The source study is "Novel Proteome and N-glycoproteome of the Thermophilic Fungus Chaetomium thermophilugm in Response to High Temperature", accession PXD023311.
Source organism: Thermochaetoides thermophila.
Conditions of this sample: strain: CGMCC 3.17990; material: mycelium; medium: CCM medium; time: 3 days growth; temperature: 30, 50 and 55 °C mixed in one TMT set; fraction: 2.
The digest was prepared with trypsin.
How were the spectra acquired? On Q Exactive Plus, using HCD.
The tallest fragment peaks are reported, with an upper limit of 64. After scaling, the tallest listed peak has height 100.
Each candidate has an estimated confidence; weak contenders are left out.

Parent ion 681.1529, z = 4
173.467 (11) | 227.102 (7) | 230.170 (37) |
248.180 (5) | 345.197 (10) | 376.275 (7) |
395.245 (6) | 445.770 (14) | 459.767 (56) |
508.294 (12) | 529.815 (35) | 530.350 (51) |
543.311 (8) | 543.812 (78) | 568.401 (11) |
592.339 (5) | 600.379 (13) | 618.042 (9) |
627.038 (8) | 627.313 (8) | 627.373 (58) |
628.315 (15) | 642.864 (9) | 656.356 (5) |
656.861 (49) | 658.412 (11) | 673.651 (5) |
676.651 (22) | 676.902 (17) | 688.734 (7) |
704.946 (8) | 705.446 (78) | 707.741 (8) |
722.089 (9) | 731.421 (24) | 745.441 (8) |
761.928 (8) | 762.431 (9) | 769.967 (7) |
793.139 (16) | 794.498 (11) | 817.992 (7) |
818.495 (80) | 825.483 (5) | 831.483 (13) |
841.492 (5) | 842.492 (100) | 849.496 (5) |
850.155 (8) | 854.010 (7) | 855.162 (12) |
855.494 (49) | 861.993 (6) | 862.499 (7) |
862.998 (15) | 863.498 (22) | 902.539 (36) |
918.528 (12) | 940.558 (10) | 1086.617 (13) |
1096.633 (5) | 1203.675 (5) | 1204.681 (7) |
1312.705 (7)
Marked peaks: 376.275 = y1, 530.350 = y3, 658.412 = y5, 745.441 = y6, 842.492 = y7, 600.379 = y8^2, 705.446 = y10^2, 769.967 = y11^2, 818.495 = y12^2, 854.010 = y13^2, 902.539 = y14^2, 793.139 = y17^3, 345.197 = b1, 395.245 = b3^2, 918.528 = b4, 459.767 = b4^2, 508.294 = b5^2, 1086.617 = b6, 543.812 = b6^2, 592.339 = b7^2, 1312.705 = b8, 656.861 = b8^2, 761.928 = b10^2, 940.558 = b11^2, 627.373 = b11^3, 688.734 = b13^3, 707.741 = b14^3, 1096.633 = b15^2, 731.421 = b15^3, 676.651 = p-H2O^4, 676.902 = p-NH3^4, 227.102 = internal-EP, 568.401 = internal-PLK[TMT6plex], 794.498 = internal-PEPLK[TMT6plex], 230.170 = whole tag, 762.431 = b10^2 13C
Proposed sequence: [TMT6plex]-DSK[TMT6plex]EPAPEPLK[TMT6plex]PSGAPGK[TMT6plex] [firm]
Precursor mass error: -2.2 ppm
Share of listed intensity explained: 74%
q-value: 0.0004
Taxon: Chaetomium thermophilum
Neutral mass: 2720.582 Da
Residues whose order the peaks leave open: S2-K3, P9-L10, P16-G17